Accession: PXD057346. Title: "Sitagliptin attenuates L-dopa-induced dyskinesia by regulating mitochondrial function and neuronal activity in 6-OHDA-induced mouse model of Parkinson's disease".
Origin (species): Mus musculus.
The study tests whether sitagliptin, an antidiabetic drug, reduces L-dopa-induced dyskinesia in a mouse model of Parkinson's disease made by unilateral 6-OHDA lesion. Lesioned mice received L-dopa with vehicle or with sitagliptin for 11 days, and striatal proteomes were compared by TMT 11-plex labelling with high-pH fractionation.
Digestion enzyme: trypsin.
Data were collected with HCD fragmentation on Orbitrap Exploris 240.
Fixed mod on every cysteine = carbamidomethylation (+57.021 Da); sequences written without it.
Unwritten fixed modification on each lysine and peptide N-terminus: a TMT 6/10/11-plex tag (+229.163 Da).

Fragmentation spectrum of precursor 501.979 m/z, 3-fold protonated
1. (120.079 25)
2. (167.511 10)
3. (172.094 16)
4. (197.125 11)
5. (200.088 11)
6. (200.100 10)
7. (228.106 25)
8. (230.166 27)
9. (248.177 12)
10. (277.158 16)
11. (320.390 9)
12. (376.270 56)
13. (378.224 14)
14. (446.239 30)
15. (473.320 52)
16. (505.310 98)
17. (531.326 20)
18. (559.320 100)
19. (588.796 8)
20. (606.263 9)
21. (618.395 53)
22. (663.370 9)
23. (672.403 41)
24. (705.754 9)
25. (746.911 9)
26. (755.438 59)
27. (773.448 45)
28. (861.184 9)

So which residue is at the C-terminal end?
K, that is, lysine.

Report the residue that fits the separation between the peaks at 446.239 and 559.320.
Observed difference: 113.081. Matching residue: leucine or isoleucine (L/I). Residue mass: 113.084.

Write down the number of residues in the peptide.
Its length is 9 residues.

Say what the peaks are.
376.270 y1; 505.310 y2; 618.395 y3; 446.239 b2; 559.320 b3; 672.403 b4; 773.448 b5; 755.438 b5-H2O; 531.326 a3; 230.166 cleaved tag

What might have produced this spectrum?
ESLITLIEK
Estimated probability: 99%

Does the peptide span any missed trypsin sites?
No missed cleavages.

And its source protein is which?
Carboxypeptidase D (Cpd, O89001), residues 370 to 378.